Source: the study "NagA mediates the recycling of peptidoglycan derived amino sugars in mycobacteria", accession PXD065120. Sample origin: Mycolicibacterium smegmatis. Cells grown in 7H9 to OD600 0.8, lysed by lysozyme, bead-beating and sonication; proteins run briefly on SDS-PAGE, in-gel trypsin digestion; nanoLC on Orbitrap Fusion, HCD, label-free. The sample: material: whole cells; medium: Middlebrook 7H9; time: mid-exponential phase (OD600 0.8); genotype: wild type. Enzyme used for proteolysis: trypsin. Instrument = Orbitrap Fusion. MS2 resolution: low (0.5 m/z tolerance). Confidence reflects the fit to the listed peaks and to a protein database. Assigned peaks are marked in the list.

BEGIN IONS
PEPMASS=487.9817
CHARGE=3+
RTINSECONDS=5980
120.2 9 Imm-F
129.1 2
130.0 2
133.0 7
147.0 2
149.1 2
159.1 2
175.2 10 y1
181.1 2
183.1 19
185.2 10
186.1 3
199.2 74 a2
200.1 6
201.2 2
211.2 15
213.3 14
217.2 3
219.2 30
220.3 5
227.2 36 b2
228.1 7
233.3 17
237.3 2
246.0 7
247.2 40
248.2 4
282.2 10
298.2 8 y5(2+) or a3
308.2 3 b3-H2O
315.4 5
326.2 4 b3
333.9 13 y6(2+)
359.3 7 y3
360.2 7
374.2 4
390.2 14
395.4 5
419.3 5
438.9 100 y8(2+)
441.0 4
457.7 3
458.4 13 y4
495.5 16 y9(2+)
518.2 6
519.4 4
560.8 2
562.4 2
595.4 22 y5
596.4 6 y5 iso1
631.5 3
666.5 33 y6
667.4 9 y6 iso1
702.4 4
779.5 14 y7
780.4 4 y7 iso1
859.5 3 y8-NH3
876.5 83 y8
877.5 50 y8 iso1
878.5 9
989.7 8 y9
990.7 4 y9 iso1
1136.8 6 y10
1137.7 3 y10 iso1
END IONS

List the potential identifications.
ILVFLPLAHVLAR, 0.99

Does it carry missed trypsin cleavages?
None.